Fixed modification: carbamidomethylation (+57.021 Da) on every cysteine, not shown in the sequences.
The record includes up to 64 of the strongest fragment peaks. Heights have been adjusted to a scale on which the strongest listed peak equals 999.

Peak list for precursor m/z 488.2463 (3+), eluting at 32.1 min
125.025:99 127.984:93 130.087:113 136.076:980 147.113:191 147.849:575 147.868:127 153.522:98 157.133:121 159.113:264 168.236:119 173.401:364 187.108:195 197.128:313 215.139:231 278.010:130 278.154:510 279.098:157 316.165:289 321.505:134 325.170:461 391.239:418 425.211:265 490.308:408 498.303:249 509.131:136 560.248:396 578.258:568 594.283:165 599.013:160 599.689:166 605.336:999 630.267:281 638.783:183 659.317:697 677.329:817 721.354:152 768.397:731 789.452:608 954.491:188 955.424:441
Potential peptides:
1) ELEHSVYDVLMK - near certain
Calculated monoisotopic mass: 1461.7174 Da; Mass error: -0.2 ppm; Bond coverage: 7 of 11; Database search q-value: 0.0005; Organism: Ferrimicrobium acidiphilum; Neutral mass: 1461.717 Da
Interpreted peaks: 147.11 is y1 +K, 278.15 is y2 +M, 391.24 is y3 +L, 490.31 is y4 +V, 605.34 is y5 +D, 768.40 is y6 +Y, 954.49 is y8 +SV, 130.09 is y1-NH3, 578.26 is b5-H2O, 677.33 is b6-H2O, 955.42 is b8-H2O, 215.14 is a2, 159.11 is internal SV-CO, 187.11 is internal SV, 279.10 is internal YD, 136.08 is immonium Y

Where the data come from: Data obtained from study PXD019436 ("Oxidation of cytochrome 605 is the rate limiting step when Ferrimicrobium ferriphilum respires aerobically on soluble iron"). Species: Ferrimicrobium acidiphilum DSM 19497. Recorded for this sample: run type: fraction series; strain: DSM 19497; material: cells; fraction: basic reverse phase fraction 09. Cleaved with trypsin. Note that the data were acquired on Orbitrap Fusion with HCD fragmentation.